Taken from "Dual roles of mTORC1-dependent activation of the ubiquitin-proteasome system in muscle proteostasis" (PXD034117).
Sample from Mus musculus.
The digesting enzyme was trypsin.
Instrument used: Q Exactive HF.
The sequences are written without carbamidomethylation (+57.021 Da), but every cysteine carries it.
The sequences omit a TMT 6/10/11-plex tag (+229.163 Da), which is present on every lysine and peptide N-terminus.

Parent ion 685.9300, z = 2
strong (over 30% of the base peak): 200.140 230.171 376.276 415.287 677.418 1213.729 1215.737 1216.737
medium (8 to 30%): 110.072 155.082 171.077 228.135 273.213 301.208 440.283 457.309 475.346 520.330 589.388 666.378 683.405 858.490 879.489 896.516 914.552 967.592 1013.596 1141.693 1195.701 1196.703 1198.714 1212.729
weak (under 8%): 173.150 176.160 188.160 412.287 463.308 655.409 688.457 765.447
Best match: ARPEVNVK, high
Modified residues: only the fixed ones; Chemical formula: C55[13C]8H109N15[15N]2O16; Calculated monoisotopic mass: 1369.8447 Da; Error: +0.5 ppm; Share of listed intensity explained: 44%; Bond coverage: 6 of 7; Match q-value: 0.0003; Protein match: Laminin subunit alpha-2 (Lama2, Q60675); Position in protein: 2479-2486; Measured neutral mass: 1369.845 Da; Stretches of unproven order: P3-E4
Peak identities: 376.276 y1, 475.346 y2, 589.388 y3, 688.457 y4, 914.552 y6, 301.208 b1, 457.309 b2, 683.405 b4, 896.516 b6, 440.283 b2-NH3, 666.378 b4-NH3, 765.447 b5-NH3, 879.489 b6-NH3, 273.213 a1, 655.409 a4, 677.418 precursor-NH3^2+, 230.171 tag ion